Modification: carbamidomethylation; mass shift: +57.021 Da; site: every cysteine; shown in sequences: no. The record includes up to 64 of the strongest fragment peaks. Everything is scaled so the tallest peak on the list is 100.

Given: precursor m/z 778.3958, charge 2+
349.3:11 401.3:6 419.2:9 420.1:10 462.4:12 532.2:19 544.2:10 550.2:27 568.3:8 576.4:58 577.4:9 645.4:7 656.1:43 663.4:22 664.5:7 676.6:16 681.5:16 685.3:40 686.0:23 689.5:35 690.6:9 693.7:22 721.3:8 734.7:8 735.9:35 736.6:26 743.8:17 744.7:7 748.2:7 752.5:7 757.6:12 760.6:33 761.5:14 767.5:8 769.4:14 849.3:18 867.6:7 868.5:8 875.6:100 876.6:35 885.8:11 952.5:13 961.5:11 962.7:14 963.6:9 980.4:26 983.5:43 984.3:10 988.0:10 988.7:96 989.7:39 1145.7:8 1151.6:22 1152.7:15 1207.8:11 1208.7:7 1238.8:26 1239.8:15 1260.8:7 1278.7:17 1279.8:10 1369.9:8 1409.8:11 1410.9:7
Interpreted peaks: y8 = 875.6, y9 = 988.7, y5 = 576.4, y12++ = 685.3, y9 M+1 = 989.7, y6 = 689.5, y8 M+1 = 876.6, y7 = 760.6, y11 = 1238.8, b9 = 980.4, b6-H2O = 663.4, y10 = 1151.6, b12 = 1278.7, b6 = 681.5, y11 M+1 = 1239.8, y10 M+1 = 1152.7, parent-H2O++ = 769.4, y7 M+1 = 761.5, y4 = 462.4, b11 = 1207.8, y3 = 349.3, b13 = 1409.8, b12 M+1 = 1279.8, y5 M+1 = 577.4, y6 M+1 = 690.6, b5 = 568.3, b12-H2O = 1260.8, b6-H2O M+1 = 664.5, b8 = 867.6, b11 M+1 = 1208.7, b13 M+1 = 1410.9
Peptide: SVMSYIDAINLAMK
Confidence: near certain, 99%
Modifications: none
Explained intensity: 60%
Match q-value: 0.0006
Source protein: 2-oxoisovalerate dehydrogenase subunit beta (bfmBAB, P37941)
Protein positions: 2-15
Protein's organism: Bacillus subtilis
Order taken from the database: S1-V2

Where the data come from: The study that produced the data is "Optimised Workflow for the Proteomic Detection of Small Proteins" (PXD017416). Source species: Bacillus subtilis subsp. subtilis str. 168. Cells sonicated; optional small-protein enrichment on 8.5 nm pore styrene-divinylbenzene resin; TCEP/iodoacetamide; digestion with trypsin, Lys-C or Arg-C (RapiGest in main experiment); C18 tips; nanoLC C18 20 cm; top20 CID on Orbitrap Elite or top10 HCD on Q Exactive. Sample details: strain: 168 trp+; material: cells (intracellular proteins); extract: Lys-C digest; method: LTQ Orbitrap Elite, CID. Proteins were digested with trypsin. Dissociation method: CID. Fragment tolerance: 0.5 m/z.